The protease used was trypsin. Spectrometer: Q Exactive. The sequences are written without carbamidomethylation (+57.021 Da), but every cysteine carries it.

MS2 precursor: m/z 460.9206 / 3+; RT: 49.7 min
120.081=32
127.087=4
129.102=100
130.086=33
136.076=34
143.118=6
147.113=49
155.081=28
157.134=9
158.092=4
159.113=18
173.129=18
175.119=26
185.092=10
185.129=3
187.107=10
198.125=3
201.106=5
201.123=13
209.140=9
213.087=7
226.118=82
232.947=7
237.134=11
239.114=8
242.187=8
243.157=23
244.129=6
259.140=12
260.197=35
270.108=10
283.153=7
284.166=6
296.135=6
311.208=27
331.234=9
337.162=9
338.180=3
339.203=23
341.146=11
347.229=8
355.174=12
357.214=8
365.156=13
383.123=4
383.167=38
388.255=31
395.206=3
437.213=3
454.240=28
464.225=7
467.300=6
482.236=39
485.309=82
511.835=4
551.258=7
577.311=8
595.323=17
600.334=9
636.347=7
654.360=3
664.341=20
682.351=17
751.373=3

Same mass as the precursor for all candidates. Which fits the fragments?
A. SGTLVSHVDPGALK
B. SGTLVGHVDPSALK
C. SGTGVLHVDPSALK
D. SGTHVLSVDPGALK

Best fit: D
The number of matched b and y ions is 8 for A, 3 for B, 3 for C and 11 for D.

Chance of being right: 99%
Fragment matches:
ion	m/z
y1-H2O	129.10
y1-NH3	130.09
y1	147.11
int PGA	226.12
y2-H2O	242.19
y5++	243.16
y2	260.20
int DPG	270.11
int GTH	296.14
y3	331.23
int THV	338.18
int PGAL	339.20
int DPGA	341.15
a4	355.17
b4-H2O	365.16
b4	383.17
y4	388.26
int GTHV	395.21
a5	454.24
b5-H2O	464.23
b5	482.24
y5	485.31
b6-H2O	577.31
b6	595.32
y6	600.33
a7	654.36
b7-H2O	664.34
b7	682.35